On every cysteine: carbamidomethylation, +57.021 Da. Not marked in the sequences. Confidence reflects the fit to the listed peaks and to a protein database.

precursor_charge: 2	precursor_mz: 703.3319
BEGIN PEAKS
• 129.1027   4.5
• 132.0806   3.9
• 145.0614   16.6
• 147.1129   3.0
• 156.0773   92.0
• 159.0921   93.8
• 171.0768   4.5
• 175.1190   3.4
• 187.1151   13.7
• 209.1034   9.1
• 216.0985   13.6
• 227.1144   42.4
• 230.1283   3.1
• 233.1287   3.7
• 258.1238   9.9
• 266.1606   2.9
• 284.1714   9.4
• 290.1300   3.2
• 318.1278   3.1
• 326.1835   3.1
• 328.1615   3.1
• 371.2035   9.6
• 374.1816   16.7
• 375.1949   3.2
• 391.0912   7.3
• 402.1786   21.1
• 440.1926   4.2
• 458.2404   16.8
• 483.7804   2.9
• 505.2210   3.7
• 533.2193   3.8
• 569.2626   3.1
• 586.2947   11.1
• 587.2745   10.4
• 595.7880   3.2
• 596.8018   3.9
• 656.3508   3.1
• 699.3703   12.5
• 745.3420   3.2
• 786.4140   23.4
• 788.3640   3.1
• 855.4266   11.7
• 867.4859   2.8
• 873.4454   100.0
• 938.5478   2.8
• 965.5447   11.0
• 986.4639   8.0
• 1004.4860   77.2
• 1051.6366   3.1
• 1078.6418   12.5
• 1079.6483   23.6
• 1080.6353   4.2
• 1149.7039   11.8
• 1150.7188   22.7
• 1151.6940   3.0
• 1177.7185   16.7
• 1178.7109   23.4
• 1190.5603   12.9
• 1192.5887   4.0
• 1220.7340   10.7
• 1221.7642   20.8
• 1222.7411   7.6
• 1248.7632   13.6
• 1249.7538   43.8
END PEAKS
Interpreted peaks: 147.1129 is y1, 284.1714 is y2, 371.2035 is y3, 458.2404 is y4, 586.2947 is y5, 786.4140 is y7, 873.4454 is y8, 1004.4860 is y9, 1190.5603 is y10, 595.7880 is y10++, 145.0614 is b2, 216.0985 is b3, 402.1786 is b4, 533.2193 is b5, 129.1027 is y1-H2O, 266.1606 is y2-H2O, 569.2626 is y5-NH3, 855.4266 is y8-H2O, 986.4639 is y9-H2O, 587.2745 is y10-NH3++, 374.1816 is a4, 505.2210 is a5, 230.1283 is int. AW-CO, 258.1238 is int. AW, 318.1278 is int. WM, 440.1926 is int. QSSH, 159.0921 is imm. W
ID: SGAWMSSLQSSHK [secure, 99%]
Modifications: none
Molecular formula: C59H92N18O20S
Monoisotopic mass: 1404.6456 Da
Mass error: +2.6 ppm
Explained intensity: 52%
Cleavages seen: 10 of 12
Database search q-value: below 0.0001
Organism: Brucella abortus
Precursor neutral mass: 1404.649 Da

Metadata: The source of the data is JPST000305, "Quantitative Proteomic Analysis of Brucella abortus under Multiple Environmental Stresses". The biological source of the sample is Brucella abortus. Experimental condition: strain: 104-M; material: cells. The peptides come from proteins digested with trypsin. Recorded on Q Exactive.